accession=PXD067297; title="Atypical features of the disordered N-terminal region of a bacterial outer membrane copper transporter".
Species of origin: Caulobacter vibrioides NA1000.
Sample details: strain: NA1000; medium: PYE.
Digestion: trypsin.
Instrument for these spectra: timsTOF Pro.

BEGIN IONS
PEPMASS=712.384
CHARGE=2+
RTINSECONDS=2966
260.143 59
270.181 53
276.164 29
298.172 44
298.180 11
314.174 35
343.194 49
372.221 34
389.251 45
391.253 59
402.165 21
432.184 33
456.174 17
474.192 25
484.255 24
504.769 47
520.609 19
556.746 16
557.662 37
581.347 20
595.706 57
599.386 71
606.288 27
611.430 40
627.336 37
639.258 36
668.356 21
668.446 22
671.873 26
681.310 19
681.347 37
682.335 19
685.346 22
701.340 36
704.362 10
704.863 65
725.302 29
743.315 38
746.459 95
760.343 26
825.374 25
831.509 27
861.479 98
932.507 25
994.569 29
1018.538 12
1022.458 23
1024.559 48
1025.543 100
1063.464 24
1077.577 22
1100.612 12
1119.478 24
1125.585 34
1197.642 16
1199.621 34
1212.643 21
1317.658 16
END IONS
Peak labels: 276.164 (y2); 343.194 (int LGAT); 372.221 (y3-NH3); 389.251 (y3); 599.386 (y5); 627.336 (y11++); 746.459 (y6); 825.374 (b8); 861.479 (y7); 1024.559 (y8); 1125.585 (y9)
Shortlist: {"GLGATYDFPLITR": "99%"}
Modifications: none; Elemental formula: C66H102N16O19; Backbone bonds with an ion: 8 of 12; Protein match: Hpt domain-containing protein (CCNA_01278, A0A0H3C6Y4); Position in protein: 85-97; Taxon: Caulobacter vibrioides; Neutral mass: 1422.753 Da; Residues the ladder does not order: G1-L2, G3-A4, P9-L10, T12-R13